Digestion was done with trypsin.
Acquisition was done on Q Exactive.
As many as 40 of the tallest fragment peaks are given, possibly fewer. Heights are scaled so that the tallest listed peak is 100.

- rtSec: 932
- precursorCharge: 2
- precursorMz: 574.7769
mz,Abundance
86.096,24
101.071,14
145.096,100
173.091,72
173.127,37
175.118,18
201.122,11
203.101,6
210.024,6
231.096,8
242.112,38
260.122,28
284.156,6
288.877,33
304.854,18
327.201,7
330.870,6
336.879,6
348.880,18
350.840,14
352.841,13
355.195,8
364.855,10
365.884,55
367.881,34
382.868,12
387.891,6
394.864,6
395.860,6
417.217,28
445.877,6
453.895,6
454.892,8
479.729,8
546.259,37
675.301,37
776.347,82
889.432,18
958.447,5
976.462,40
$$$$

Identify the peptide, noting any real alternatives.
#1 TASLTEEGNAR, probability 0.99

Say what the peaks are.
86.096 immonium L/I, 145.096 a_2, 173.091 b_2, 173.127 SL-CO internal, 175.118 y_1, 201.122 SL internal, 203.101 TE-CO internal, 231.096 TE internal, 242.112 b_3-H2O, 260.122 b_3, 355.195 b_4-H2O, 417.217 y_4, 479.729 y_9-H2O²⁺, 546.259 y_5, 675.301 y_6, 776.347 y_7, 889.432 y_8, 958.447 y_9-H2O, 976.462 y_9

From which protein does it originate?
Protein translocase subunit SecA (secA, A0A0K2G7Q5), residues 279 to 289.

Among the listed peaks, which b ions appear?
b2 and b3.

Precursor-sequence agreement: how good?
Taking 574.7807 as the calculated m/z, the error equals -6.7 ppm.

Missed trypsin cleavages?
No.